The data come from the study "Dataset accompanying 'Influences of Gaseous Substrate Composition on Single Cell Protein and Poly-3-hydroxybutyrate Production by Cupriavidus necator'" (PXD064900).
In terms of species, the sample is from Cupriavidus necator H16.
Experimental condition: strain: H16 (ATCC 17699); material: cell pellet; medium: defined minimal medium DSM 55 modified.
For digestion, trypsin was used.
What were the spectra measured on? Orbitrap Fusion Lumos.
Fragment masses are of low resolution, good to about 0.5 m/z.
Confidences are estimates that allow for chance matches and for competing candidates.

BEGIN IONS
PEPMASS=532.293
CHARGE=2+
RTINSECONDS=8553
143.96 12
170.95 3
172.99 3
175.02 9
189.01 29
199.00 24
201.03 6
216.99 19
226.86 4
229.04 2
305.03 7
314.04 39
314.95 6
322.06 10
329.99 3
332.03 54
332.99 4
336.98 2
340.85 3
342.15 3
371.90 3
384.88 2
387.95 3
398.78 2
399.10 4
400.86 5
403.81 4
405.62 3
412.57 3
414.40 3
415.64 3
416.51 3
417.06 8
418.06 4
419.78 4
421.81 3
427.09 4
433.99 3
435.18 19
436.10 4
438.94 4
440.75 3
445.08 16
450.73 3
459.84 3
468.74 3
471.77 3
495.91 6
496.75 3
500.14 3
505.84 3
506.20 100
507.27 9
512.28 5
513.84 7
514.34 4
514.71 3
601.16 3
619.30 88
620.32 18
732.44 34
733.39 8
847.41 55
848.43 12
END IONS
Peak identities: 175.02 = y1 +R; 322.06 = y2 +F; 435.18 = y3 +L; 506.20 = y4 +A; 619.30 = y5 +L; 732.44 = y6 +L; 847.41 = y7 +D; 216.99 = b2 +DT; 332.03 = b3 +D; 445.08 = b4 +L; 305.03 = y2-NH3; 199.00 = b2-H2O; 314.04 = b3-H2O; 427.09 = b4-H2O; 189.01 = a2; 417.06 = a4 or y3-H2O; 436.10 = y3 isotope; 507.27 = y4 isotope; 620.32 = y5 isotope; 733.39 = y6 isotope; 848.43 = y7 isotope
Candidate: DTDLLALFR, probability 99%
Modifications: none
Elemental formula: C48H78N12O15
Calculated mass: 1062.5710 Da
Backbone bonds with an ion: 7 of 8
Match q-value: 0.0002
Precursor neutral mass: 1062.571 Da